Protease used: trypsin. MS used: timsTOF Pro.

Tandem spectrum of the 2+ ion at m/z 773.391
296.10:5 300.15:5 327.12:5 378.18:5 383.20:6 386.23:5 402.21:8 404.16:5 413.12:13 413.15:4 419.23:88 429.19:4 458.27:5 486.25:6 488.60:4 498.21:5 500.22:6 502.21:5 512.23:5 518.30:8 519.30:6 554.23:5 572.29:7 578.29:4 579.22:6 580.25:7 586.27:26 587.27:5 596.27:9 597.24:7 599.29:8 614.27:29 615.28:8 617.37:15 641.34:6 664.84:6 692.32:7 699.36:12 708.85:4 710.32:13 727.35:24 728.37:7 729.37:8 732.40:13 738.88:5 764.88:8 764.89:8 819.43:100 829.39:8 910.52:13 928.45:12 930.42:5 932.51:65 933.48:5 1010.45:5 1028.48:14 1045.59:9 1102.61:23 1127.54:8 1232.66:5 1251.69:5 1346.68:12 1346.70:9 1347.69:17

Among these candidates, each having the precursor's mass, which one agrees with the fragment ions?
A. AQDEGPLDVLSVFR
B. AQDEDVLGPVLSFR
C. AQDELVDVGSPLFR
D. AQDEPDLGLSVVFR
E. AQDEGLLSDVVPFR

E

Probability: 99%
Assigned peaks: 419.23 y3 | 518.30 y4 | 617.37 y5 | 732.40 y6 | 819.43 y7 | 932.51 y8 | 1045.59 y9 | 1102.61 y10 | 1346.68 y12 | 614.27 b6 | 727.35 b7 | 1028.48 b10 | 1127.54 b11 | 402.21 y3-NH3 | 664.84 y12-H2O^2 | 596.27 b6-H2O | 710.32 b7-NH3 | 586.27 a6 | 699.36 a7 | 764.88 precursor-NH3^2 | 300.15 EGL internal | 1347.69 y12+i